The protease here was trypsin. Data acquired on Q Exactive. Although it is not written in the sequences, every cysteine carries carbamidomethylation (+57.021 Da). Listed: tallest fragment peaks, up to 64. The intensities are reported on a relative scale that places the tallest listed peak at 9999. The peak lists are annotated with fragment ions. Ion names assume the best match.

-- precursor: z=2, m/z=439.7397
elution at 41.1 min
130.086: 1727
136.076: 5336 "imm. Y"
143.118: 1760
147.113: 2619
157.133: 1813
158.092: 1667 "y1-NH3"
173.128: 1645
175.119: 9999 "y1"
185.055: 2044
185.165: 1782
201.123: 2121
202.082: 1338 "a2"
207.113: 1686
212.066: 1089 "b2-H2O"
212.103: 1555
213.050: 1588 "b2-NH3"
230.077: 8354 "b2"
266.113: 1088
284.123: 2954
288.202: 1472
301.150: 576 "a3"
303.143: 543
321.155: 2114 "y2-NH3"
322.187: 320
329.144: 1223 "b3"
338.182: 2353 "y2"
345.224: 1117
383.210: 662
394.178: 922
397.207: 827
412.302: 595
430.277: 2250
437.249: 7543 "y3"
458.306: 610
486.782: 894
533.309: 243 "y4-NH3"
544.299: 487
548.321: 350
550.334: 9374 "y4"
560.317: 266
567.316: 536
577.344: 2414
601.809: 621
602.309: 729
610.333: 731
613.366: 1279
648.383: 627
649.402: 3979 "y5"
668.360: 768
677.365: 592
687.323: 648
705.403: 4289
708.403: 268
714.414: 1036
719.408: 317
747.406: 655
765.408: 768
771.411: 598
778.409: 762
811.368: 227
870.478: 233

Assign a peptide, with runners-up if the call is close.
* DNVLVYR, almost certain

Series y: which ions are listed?
y1, y2, y3, y4 and y5.